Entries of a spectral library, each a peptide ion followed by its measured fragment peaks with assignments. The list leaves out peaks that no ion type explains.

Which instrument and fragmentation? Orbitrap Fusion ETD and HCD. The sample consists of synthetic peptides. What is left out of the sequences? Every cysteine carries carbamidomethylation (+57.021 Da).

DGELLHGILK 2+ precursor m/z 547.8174
102.0557 ... 23 = imm. E
110.0714 ... 10 = imm. H
129.1032 ... 43 = y1-H2O
130.0871 ... 29 = y1-NH3
145.0612 ... 11 = a2
147.1138 ... 64 = y1
173.0570 ... 27 = b2
187.0724 ... 8 = internal-GE
199.1812 ... 10 = internal-LL-CO
215.1400 ... 8 = internal-EL-CO
227.1756 ... 7 = internal-LL
243.1354 ... 9 = internal-EL
260.1982 ... 31 = y2
274.1042 ... 7 = a3
284.0891 ... 12 = b3-H2O
284.1877 ... 4 = y5++
300.1566 ... 8 = internal-GEL
302.0997 ... 100 = b3
308.1743 ... 19 = internal-LHG
397.1758 ... 4 = b4-H2O
397.2713 ... 23 = y7++
415.1841 ... 33 = b4
421.2580 ... 29 = internal-LLHG
430.3046 ... 49 = y4
452.7896 ... 17 = y8-H2O++
461.7932 ... 8 = y8++
490.3027 ... 42 = y9++
528.2710 ... 8 = b5
538.8101 ... 23 = parent-H2O++
567.3652 ... 92 = y5
665.3320 ... 15 = b6
680.4501 ... 79 = y6
722.3450 ... 21 = b7
793.5345 ... 49 = y7
807.4417 ... 7 = a8
835.4371 ... 46 = b8
922.5781 ... 8 = y8
948.5212 ... 22 = b9
P(correct): 0.99

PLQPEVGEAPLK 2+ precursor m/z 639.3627
101.0717 ... 18 = imm. Q
102.0555 ... 3 = imm. E
129.1031 ... 19 = y1-H2O
130.0871 ... 5 = y1-NH3
147.1139 ... 10 = y1
159.0775 ... 8 = internal-GE-CO
183.1504 ... 42 = a2
187.0726 ... 14 = internal-GE
211.1453 ... 36 = b2
227.1046 ... 5 = internal-PE
242.1512 ... 5 = internal-LQ
311.2086 ... 6 = a3
321.1944 ... 4 = b3-H2O
326.1734 ... 4 = internal-PEV
339.2045 ... 44 = b3
357.2524 ... 21 = y3
383.1938 ... 3 = internal-PEVG
428.2888 ... 17 = y4
470.2669 ... 9 = y9++
525.2880 ... 26 = y10-H2O++
557.3296 ... 3 = y5
583.2755 ... 14 = internal-PEVGEA
614.3568 ... 20 = y6
713.4249 ... 11 = y7
842.4635 ... 4 = y8
903.4690 ... 4 = b9-H2O
921.4818 ... 5 = b9
939.5202 ... 100 = y9
1049.5645 ... 5 = y10-H2O
1050.5582 ... 14 = y10-NH3
1067.5808 ... 7 = y10
1180.6624 ... 4 = y11
P(correct): 0.99

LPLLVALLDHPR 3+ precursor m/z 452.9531
110.0721 ... 15 = imm. H
175.1204 ... 18 = y1
183.1511 ... 100 = a2
199.1818 ... 18 = internal-LL-CO
205.1215 ... 18 = y3++
211.1461 ... 74 = b2
227.1765 ... 18 = internal-LL
272.1729 ... 13 = y2
284.2012 ... 16 = internal-LVA
324.2305 ... 40 = b3
409.2333 ... 22 = y3
411.2381 ... 15 = y7++
524.2575 ... 23 = y4
637.3484 ... 37 = y5
750.4272 ... 15 = y6
821.4625 ... 40 = y7
P(correct): 0.99

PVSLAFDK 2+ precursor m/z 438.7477
120.0815 ... 9 = imm. F
129.1030 ... 18 = y1-H2O
130.0873 ... 11 = y1-NH3
147.1137 ... 20 = y1
169.1346 ... 100 = a2
173.1297 ... 10 = internal-SL-CO
185.1291 ... 2 = internal-LA
191.1188 ... 2 = internal-AF-CO
197.1295 ... 24 = b2
201.1246 ... 16 = internal-SL
219.1135 ... 2 = internal-AF
244.1297 ... 5 = y2-H2O
254.1523 ... 2 = internal-SLA-H2O
262.1412 ... 31 = y2
263.1046 ... 1 = internal-FD
266.1511 ... 4 = b3-H2O
272.1621 ... 26 = internal-SLA
284.1625 ... 11 = b3
334.1415 ... 7 = internal-AFD
371.2328 ... 4 = internal-VSLA
379.2360 ... 2 = b4-H2O
409.2099 ... 30 = y3
419.2303 ... 4 = internal-SLAF
450.2752 ... 1 = b5-H2O
468.2838 ... 2 = b5
480.2483 ... 24 = y4
593.3367 ... 10 = y5
662.3480 ... 1 = y6-H2O
680.3658 ... 76 = y6
779.4335 ... 30 = y7
P(correct): 0.99

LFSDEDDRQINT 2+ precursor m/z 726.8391
102.0553 ... 3 = y1-H2O
120.0816 ... 64 = imm. F
175.0714 ... 3 = internal-SD-CO
203.0674 ... 7 = internal-SD
207.1143 ... 4 = internal-FS-CO
233.1661 ... 84 = a2
235.1083 ... 5 = internal-FS
245.0782 ... 4 = internal-DE
261.1611 ... 25 = b2
332.1159 ... 4 = internal-SDE
348.1937 ... 4 = b3
350.1378 ... 3 = internal-FSD
360.1045 ... 2 = internal-DED
447.1370 ... 4 = internal-SDED
587.7582 ... 1 = y10-H2O++
614.3310 ... 6 = y5-NH3
631.3558 ... 33 = y5
661.2948 ... 3 = y11-H2O++
717.8373 ... 3 = parent-H2O++
729.3606 ... 1 = y6-NH3
746.3832 ... 28 = y6
861.4119 ... 32 = y7
972.4421 ... 6 = y8-H2O
990.4534 ... 27 = y8
1105.4811 ... 24 = y9
1174.5048 ... 7 = y10-H2O
1175.4841 ... 4 = y10-NH3
1192.5151 ... 100 = y10
1339.5801 ... 10 = y11
P(correct): 0.90
Runners-up: LFSDEDDQRINT 0.05